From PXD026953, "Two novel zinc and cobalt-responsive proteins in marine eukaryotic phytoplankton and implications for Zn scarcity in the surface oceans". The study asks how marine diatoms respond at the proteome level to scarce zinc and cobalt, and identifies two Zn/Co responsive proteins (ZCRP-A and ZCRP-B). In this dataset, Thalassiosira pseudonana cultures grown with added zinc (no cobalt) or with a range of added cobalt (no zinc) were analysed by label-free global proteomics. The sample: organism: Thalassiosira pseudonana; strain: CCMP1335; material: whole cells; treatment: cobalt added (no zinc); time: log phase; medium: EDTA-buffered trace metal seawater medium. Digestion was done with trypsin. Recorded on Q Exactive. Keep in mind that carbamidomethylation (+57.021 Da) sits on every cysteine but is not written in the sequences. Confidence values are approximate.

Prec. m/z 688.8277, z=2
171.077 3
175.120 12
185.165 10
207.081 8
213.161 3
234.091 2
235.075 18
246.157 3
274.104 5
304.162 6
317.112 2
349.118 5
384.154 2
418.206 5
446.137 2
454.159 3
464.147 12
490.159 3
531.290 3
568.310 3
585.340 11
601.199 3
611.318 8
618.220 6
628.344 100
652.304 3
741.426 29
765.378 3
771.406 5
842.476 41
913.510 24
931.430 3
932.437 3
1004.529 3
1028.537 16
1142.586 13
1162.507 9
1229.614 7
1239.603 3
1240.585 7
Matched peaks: y1 at 175.120, y2 at 304.162, y3 at 418.206, y4 at 531.290, y5 at 628.344, y6 at 741.426, y7 at 842.476, y8 at 913.510, y9 at 1028.537, y10 at 1142.586, y11 at 1229.614, b2 at 235.075, b3 at 349.118, b4 at 464.147, y5-NH3 at 611.318, b2-CH4SO at 171.077, b4-H2O at 446.137, b6-H2O at 618.220, a2 at 207.081, int SND at 317.112
ID: M[+15.9949]SNDATLPLNER [almost certain]
Modifications: oxidation on M1
Precursor mass error: +0.5 ppm
Cleavages seen: 11 of 11
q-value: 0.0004
Source protein: Mitochondrial carrier protein (THAPSDRAFT_20731, B8BQD1)
Measured neutral mass: 1375.641 Da